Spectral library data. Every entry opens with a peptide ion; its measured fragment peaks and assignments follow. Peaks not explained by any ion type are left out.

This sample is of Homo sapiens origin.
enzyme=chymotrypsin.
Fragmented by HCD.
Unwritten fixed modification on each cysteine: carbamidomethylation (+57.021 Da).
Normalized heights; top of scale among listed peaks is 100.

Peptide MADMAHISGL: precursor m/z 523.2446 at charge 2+
	[104.05,87] <imm(M)>
	[110.07,13] <imm(H)>
	[132.10,17] <y1>
	[145.06,4] <internal SG>
	[171.11,2] <y2-H2O>
	[175.09,100] <a2>
	[187.07,2] <internal AD>
	[189.12,17] <y2>
	[201.12,4] <internal IS>
	[203.09,45] <b2>
	[209.10,7] <internal AH>
	[223.16,4] <internal HI-CO>
	[251.15,11] <internal HI>
	[276.16,8] <y3>
	[318.11,28] <b3>
	[322.19,11] <internal AHI>
	[329.13,2] <b6++>
	[338.18,3] <internal HIS>
	[340.14,9] <internal MAH>
	[389.15,3] <internal ADMA>
	[389.24,3] <y4>
	[395.20,2] <internal HISG>
	[409.22,3] <internal AHIS>
	[453.23,8] <internal MAHI>
	[455.17,51] <internal DMAH>
	[520.19,2] <b5>
	[526.30,24] <y5>
	[597.34,19] <y6>
	[629.25,6] <a6>
	[657.25,16] <b6>
	[728.38,17] <y7>
	[742.34,3] <a7>
	[770.33,8] <b7>
	[825.39,7] <y8-H2O>
	[839.35,2] <b8-H2O>
	[843.40,70] <y8>
	[857.37,6] <b8>
	[896.37,3] <b9-H2O>
	[896.43,6] <y9-H2O>
	[914.44,65] <y9>
Conf.: 99%